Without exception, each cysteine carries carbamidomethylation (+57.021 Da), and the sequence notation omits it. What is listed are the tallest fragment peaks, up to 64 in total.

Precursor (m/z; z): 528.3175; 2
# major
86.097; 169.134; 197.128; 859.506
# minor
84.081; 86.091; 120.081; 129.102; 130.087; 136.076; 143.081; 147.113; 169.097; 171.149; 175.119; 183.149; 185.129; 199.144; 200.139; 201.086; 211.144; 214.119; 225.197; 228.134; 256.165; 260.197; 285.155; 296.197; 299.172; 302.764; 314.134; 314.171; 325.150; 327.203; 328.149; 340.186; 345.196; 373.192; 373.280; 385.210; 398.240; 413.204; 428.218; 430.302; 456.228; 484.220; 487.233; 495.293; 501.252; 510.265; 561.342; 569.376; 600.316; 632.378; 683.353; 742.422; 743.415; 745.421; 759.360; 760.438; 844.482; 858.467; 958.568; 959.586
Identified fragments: y1 at 147.113; y2 at 260.197; y3 at 373.280; y4 at 430.302; y5 at 561.342; y6 at 632.378; y7 at 760.438; y8 at 859.506; y9 at 958.568; b2 at 197.128; b3 at 296.197; b5 at 495.293; b7 at 683.353; y1-H2O at 129.102; y1-NH3 at 130.087; y7-NH3 at 743.415; a2 at 169.134; VV-CO internal at 171.149; VV internal at 199.144; VQ-CO internal at 200.139; VQ internal at 228.134; VQA internal at 299.172; VVQ internal at 327.203; AMGI internal at 373.192; VVQA internal at 398.240; immonium K-NH3 at 84.081; immonium L/I at 86.097
Sequence: PVVQAMGILK
Reliability: secure
Theoretical neutral mass: 1054.6209 Da; Share of listed intensity explained: 74%; Backbone bonds with an ion: 9 of 9; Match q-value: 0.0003; From protein: fumarate hydratase (Fum1, Q8SXM1); Organism: Drosophila melanogaster; Precursor neutral mass: 1054.620 Da; Order not shown by the fragments: none

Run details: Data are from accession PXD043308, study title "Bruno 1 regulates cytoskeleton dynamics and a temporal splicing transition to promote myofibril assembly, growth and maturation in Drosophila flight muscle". Biological source: Drosophila melanogaster. The study examines how the CELF family RNA-binding protein Bruno 1 (Bru1) controls myofibril assembly, growth and maturation and a developmental splicing transition in Drosophila indirect flight muscle. Whole-proteome label-free mass spectrometry compared control (w1118) and bru1 mutant (bru1M2) flight muscle at 72 h after puparium formation and in 1-day adults, with 4 biological replicates per genotype, alongside mRNA-Seq. Recorded for this sample: material: flight muscle. The peptides come from proteins digested with trypsin. Fragmentation by HCD; spectra measured on Q Exactive HF.